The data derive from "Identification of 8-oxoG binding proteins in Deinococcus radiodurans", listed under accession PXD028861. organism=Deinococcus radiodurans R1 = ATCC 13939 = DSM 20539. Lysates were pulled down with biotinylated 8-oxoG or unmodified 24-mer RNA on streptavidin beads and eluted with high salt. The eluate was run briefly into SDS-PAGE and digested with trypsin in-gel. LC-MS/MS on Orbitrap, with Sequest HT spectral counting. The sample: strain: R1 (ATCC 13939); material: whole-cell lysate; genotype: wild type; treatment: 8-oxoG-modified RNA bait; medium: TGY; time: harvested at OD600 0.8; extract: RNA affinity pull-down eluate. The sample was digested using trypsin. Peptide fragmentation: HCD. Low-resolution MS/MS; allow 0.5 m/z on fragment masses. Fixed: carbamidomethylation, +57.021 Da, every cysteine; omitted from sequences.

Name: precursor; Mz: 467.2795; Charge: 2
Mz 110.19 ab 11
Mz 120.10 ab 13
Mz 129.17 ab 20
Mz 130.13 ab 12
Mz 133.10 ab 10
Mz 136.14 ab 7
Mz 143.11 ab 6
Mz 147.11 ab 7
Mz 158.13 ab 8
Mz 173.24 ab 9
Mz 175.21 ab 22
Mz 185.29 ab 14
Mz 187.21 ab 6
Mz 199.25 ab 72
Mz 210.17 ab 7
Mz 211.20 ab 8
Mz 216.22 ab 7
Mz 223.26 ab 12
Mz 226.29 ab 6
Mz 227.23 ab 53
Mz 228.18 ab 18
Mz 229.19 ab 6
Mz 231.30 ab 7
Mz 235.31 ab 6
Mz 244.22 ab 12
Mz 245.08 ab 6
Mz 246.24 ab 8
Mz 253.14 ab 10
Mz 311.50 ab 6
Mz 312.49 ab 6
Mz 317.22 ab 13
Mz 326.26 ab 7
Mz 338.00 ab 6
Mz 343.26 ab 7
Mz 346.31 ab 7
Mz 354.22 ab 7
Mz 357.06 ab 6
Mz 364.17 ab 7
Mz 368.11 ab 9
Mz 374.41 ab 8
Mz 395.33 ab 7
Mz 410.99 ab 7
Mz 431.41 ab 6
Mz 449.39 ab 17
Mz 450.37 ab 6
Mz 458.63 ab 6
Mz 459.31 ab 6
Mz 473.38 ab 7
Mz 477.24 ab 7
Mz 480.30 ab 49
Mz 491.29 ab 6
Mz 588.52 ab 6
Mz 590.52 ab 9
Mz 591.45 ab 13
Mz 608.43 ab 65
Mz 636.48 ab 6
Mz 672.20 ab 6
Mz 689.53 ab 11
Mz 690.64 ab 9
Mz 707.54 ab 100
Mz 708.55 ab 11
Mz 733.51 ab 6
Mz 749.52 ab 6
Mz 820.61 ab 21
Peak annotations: y6 707.54 | a2 199.25 | y5 608.43 | b2 227.23 | y4 480.30 | y1 175.21 | y7 820.61 | y5-NH3 591.45 | y3 317.22 | y6 iso1 708.55 | y2 246.24 | y1-NH3 158.13 | imm. Y 136.14 | b3 326.26
ID: LLVQYAAR 99%
Calculated monoisotopic mass: 932.5444 Da | Intensity explained: 52% | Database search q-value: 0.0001 | Source protein: Transcription-repair-coupling factor (mfd, Q9RU62) | Position in protein: 466-473 | Precursor neutral mass: 932.544 Da | Residues whose order the peaks leave open: none